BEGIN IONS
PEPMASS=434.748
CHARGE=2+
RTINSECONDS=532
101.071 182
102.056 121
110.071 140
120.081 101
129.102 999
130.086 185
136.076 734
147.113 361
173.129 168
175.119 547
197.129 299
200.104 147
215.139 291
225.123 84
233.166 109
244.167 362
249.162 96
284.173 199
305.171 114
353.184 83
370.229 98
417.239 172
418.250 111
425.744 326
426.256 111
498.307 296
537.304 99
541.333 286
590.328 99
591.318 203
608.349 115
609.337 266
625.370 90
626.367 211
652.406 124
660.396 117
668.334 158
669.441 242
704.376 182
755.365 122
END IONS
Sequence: ELQTLHK (secure)
Mods: none
Calculated monoisotopic mass: 867.4814 Da
Explained intensity: 49%
Bond coverage: 5 of 6
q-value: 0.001
Species: Cellulophaga lytica
Observed mass: 867.481 Da
Residues the ladder does not order: T4-L5
Interpreted peaks: 147.113 y1 | 284.173 y2 | 498.307 y4 | 626.367 y5 | 370.229 y6^2 | 129.102 y1-18 | 130.086 y1-17 | 608.349 y5-18 | 609.337 y5-17 | 305.171 y5-17^2 | 225.123 b2-18 | 353.184 b3-18 | 704.376 b6-18 | 102.056 a1 | 215.139 a2 | 425.744 precursor-18^2 | 101.071 Imm-Q | 110.071 Imm-H

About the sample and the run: The study covers Cellulophaga lytica and Pseudosulfitobacter pseudonitzschiae. Sample details: material: cells from agar colonies; medium: RMAR agar (1.2% agar). Digestion of the proteins employed trypsin. Instrument and fragmentation method: Orbitrap Exploris 480, HCD.